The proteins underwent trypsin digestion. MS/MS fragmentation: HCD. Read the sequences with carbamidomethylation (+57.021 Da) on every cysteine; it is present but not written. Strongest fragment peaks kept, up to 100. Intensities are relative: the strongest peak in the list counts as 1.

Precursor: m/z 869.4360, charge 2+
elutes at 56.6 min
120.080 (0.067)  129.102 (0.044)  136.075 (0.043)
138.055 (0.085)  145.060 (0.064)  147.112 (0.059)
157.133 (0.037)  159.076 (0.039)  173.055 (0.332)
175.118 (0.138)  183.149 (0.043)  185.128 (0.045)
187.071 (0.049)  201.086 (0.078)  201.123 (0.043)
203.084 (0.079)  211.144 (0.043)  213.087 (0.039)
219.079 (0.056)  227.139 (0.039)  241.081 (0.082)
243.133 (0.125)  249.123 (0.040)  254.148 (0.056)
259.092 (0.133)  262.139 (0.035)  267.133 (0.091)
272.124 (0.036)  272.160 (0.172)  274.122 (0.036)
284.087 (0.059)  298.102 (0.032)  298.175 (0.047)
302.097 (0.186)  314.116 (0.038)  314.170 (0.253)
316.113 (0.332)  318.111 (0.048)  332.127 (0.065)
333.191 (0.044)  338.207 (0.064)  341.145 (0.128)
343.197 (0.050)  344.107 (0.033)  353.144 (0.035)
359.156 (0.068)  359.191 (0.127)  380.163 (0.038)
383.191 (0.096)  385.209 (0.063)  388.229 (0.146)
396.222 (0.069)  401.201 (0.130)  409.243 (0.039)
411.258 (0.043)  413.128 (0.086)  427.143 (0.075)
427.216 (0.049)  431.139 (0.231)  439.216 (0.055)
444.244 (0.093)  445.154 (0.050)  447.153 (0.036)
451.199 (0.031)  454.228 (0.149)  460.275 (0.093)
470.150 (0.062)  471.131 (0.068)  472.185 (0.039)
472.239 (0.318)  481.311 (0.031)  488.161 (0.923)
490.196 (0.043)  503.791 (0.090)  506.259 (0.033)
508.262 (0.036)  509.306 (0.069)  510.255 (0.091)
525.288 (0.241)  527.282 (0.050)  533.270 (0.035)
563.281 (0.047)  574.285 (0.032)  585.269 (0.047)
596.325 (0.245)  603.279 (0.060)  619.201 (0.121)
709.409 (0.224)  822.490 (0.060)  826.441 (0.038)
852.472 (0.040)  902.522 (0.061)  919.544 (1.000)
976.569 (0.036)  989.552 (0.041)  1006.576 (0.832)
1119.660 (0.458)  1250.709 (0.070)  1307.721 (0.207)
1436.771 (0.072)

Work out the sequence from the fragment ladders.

In neutral form, the 2+ precursor at m/z 869.4360 has a mass of 1736.857 Da.

y series, reading in from the C-terminus, initial value water plus a proton (19.018):
y1 175.118: +156.100 = R
y? 388.229: +213.111 = a gap that may be G + R, or N + V (this step gives no order)
y? 525.288: +137.059 = H
y? 596.325: +71.037 = A
y? 709.409: +113.084 = L/I
y? 822.490: +113.081 = L/I
y? 919.544: +97.054 = P
y? 1006.576: +87.032 = S
y? 1119.660: +113.084 = L/I
y? 1250.709: +131.049 = M
y? 1307.721: +57.012 = G
y? 1436.771: +129.050 = E
Step from the final y ion to the whole peptide (MH+): 301.09 = a gap that may be D + W (this step gives no order)

Reading the b ions from the N-terminus, with a proton (1.007) as the start:
b? 173.055: +172.048 = a gap that may be D + G (this step gives no order)
b? 302.097: +129.042 = E
b? 431.139: +129.042 = E
b? 488.161: +57.022 = G
b? 619.201: +131.040 = M

That gives <172.048>EEGMLSPLLAH<213.111>R; these steps do not settle the rest. L = Leu or Ile.

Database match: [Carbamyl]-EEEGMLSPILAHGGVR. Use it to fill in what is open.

[Carbamyl]-E accounts for the 172.048 gap (calc. 172.048).
GGV accounts for the 213.111 gap (calc. 213.111).
Its calculated mass is 1736.852 Da, and the precursor gives 1736.857.

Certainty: confident
Peak assignments:
145.060: a1
157.133: int LA-CO
159.076: int EG-CO
173.055: b1
175.118: y1
183.149: int PI-CO
185.128: int LA
187.071: int EG
201.123: int LS
211.144: int PI
241.081: int EE-H2O
259.092: int EE
284.087: b2-H2O
298.102: int EEG-H2O
298.175: int LSP
302.097: b2
316.113: int EEG
318.111: int EGM
388.229: y4
411.258: int LSPI
413.128: b3-H2O
431.139: b3
447.153: int EEGM
460.275: y9++
470.150: b4-H2O
488.161: b4
503.791: y10++
508.262: y5-NH3
525.288: y5
596.325: y6
619.201: b5
709.409: y7
822.490: y8
902.522: y9-NH3
919.544: y9
989.552: y10-NH3
1006.576: y10
1119.660: y11
1250.709: y12
1307.721: y13
1436.771: y14